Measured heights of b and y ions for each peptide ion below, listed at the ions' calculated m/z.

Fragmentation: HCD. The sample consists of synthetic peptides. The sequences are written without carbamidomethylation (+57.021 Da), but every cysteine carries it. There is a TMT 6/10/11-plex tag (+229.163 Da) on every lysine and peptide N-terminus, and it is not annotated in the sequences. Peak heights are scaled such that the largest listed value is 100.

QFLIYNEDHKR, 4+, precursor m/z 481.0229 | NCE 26
120.081 [6] immonium F
175.119 [2] y1
335.222 [10] y3(2+)
358.229 [12] b1
392.735 [3] y4(2+)
397.542 [6] y7(3+)
435.237 [2] y8(3+)
457.256 [5] y5(2+)
505.297 [46] b2
514.278 [30] y6(2+)
595.809 [100] y7(2+)
618.381 [40] b3
652.351 [48] y8(2+)
708.893 [2] y9(2+)
731.465 [12] b4

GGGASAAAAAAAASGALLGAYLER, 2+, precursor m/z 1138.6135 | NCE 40
175.119 [94] y1
287.192 [28] b1
304.162 [7] y2
344.213 [10] b2
401.235 [24] b3
417.246 [14] y3
472.272 [35] b4
559.304 [63] b5
580.309 [10] y4
630.341 [71] b6
651.346 [9] y5
701.378 [100] b7
708.367 [26] y6
772.415 [62] b8
821.452 [20] y7
843.452 [60] b9
914.489 [47] b10
934.536 [11] y8
985.526 [36] b11
1056.564 [20] b12
1062.594 [14] y10
1127.601 [11] b13
1149.626 [21] y11
1220.663 [22] y12
1271.654 [7] b15
1291.700 [32] y13
1342.691 [13] b16
1362.738 [32] y14
1433.775 [34] y15
1504.812 [35] y16
1575.849 [27] y17
1646.886 [23] y18
1717.923 [10] y19
1804.955 [9] y20

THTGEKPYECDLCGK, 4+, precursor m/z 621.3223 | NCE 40
217.152 [1] y2(2+)
234.642 [7] b2(2+)
285.166 [5] b3(2+)
297.168 [8] y3(2+)
313.677 [6] b4(2+)
331.218 [15] b1
371.554 [19] b6(3+)
376.276 [32] y1
378.198 [11] b5(2+)
403.905 [8] b7(3+)
433.297 [100] y2
458.259 [4] b8(3+)
468.277 [22] b2
501.273 [6] b9(3+)
556.827 [76] b6(2+)
569.324 [5] b3
592.959 [4] b11(3+)
593.328 [96] y3
605.353 [4] b7(2+)
626.346 [5] b4
686.885 [8] b8(2+)
706.412 [12] y4
751.406 [17] b9(2+)
755.389 [15] b5
821.439 [11] y5
831.422 [4] b10(2+)
888.935 [34] b11(2+)
981.469 [4] y6